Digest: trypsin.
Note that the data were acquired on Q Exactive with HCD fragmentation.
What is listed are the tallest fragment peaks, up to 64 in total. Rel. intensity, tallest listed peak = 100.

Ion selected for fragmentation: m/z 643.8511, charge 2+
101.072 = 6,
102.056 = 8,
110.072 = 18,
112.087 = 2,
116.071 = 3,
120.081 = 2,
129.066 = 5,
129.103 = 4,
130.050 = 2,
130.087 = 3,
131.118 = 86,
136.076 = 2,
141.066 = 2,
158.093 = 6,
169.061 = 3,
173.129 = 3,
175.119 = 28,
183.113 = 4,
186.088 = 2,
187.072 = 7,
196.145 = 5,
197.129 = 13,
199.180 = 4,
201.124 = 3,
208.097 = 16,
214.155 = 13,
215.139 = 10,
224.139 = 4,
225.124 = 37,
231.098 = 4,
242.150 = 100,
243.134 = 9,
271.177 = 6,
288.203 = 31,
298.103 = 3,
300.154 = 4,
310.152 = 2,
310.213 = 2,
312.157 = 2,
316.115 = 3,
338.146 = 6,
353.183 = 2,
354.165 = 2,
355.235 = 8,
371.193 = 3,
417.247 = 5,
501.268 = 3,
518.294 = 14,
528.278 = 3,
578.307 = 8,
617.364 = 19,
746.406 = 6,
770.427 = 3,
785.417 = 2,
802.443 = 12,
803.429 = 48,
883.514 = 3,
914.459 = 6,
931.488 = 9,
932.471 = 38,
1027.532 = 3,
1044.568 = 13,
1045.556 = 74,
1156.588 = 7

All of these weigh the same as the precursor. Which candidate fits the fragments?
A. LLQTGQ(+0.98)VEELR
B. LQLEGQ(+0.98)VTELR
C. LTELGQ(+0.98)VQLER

Best fit: B

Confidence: near certain, 99%
What each peak is: immonium Q at 101.072, immonium E at 102.056, immonium R-NH3 at 112.087, y1-NH3 at 158.093, int EG-H2O at 169.061, int VT-CO at 173.129, y1 at 175.119, int VT-H2O at 183.113, int EG at 187.072, int VT at 201.124, a2 at 214.155, int LE-CO at 215.139, b2-H2O at 224.139, b2-NH3 at 225.124, int TE at 231.098, b2 at 242.150, int LE at 243.134, y2-NH3 at 271.177, y2 at 288.203, int EGQ(+0.98)-H2O at 298.103, int LEG at 300.154, int EGQ(+0.98) at 316.115, int QLE-H2O at 353.183, b3 at 355.235, int QLE at 371.193, y3 at 417.247, y4-NH3 at 501.268, y4 at 518.294, y10-H2O^2 at 578.307, y5 at 617.364, y6 at 746.406, y7-H2O at 785.417, y7 at 803.429, y8-H2O at 914.459, y8 at 932.471, y9 at 1045.556, y10-NH3 at 1156.588